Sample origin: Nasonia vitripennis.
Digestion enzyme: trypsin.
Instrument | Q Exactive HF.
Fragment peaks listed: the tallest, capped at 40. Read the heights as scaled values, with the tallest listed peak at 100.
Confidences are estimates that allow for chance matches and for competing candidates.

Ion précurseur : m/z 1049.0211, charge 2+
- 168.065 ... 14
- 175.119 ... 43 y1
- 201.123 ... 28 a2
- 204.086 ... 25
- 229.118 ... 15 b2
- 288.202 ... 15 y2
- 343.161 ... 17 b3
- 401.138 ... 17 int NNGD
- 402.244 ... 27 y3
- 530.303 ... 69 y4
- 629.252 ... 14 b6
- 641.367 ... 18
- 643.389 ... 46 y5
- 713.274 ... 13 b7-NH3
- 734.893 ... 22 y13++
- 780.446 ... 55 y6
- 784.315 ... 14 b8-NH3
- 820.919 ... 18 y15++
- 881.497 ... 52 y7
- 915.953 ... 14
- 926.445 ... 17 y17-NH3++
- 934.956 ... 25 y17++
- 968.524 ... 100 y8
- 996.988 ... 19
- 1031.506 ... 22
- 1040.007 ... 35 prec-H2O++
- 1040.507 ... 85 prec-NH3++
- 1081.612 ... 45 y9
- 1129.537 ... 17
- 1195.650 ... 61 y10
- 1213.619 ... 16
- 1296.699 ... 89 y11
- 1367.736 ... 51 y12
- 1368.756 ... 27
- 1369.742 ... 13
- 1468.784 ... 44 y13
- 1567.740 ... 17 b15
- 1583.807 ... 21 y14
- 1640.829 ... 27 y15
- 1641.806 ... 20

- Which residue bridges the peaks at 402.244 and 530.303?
  The residue matching the gap of 128.059 is glutamine (Q), residue mass 128.059.

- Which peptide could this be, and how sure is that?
  DINNGDTATNLSTHIQNLR 99%

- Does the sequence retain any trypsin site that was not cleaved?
  No.

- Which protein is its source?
  Coiled-coil domain-containing protein 6 (A0A7M7Q5J5), residues 220 to 238.

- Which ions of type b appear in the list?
  b2, b3, b6 and b15.